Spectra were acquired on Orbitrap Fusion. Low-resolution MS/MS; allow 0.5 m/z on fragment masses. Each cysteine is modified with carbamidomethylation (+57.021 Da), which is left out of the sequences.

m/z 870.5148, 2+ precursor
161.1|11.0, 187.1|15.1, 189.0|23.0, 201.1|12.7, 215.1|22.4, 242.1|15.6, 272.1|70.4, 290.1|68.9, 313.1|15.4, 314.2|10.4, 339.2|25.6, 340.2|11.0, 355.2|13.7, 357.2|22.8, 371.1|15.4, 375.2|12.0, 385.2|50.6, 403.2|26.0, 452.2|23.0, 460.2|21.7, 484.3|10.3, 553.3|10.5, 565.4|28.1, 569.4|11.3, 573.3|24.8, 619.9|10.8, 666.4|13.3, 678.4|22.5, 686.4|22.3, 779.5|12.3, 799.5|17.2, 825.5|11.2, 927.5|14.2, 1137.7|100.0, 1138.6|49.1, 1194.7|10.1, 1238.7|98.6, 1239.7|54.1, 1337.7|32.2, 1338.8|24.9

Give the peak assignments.
242.1: y2 +SK[Label:13C(6)15N(2)], 313.1: y3 +A, 460.2: y4 +F, 573.3: y5 +L, 686.4: y6 +L, 799.5: y7 +L, 927.5: y8 +Q, 1137.7: y10 +PL, 569.4: y10++, 1238.7: y11 +T, 619.9: y11++, 1337.7: y12 +V, 189.0: b2 +GM, 290.1: b3 +T, 403.2: b4 +L, 272.1: b3-H2O, 385.2: b4-H2O, 484.3: b5-H2O, 161.1: a2, 375.2: a4, 1138.6: y10 isotope, 1239.7: y11 isotope, 1338.8: y12 isotope

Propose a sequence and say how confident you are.
GMTLVTPLQLLLFASK[Label:13C(6)15N(2)]
Est. probability: 99%
Other contenders: none found

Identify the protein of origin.
ATP-dependent RNA helicase A (DHX9, Q08211), residues 1058 to 1073.

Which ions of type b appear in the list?
b2, b3 and b4.